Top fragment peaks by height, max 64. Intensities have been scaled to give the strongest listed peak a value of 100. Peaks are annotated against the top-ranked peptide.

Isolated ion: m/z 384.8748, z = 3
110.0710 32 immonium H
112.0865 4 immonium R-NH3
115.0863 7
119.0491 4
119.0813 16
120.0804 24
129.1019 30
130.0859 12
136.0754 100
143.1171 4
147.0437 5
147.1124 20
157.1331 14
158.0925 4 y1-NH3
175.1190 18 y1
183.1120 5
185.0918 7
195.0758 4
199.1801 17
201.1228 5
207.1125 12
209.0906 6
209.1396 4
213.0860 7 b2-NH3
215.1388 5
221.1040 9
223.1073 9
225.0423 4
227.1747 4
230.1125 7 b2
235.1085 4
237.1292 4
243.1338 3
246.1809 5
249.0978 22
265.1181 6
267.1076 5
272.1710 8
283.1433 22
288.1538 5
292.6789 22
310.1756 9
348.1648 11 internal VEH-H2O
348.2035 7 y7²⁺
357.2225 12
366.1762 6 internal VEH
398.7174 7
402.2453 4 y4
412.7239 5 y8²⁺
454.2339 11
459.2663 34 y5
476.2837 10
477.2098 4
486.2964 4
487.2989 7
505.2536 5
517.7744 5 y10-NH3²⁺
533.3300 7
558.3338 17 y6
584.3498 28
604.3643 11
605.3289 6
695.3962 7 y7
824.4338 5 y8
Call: TQVEHVGGLGR (near certain, 99%)
Elemental formula: C48H81N17O16
Monoisotopic mass: 1151.6047 Da
Intensity explained: 24%
Bonds covered: 7 of 10
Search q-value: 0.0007
Residues the ladder does not order: T1-Q2, G8-G10

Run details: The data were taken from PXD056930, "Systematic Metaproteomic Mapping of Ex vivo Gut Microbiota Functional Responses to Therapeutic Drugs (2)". The sample: organism: human gut metagenome; material: feces (ex vivo cultured gut microbiota). Peptides were generated by digestion with trypsin. Acquisition: HCD on Orbitrap Exploris 480.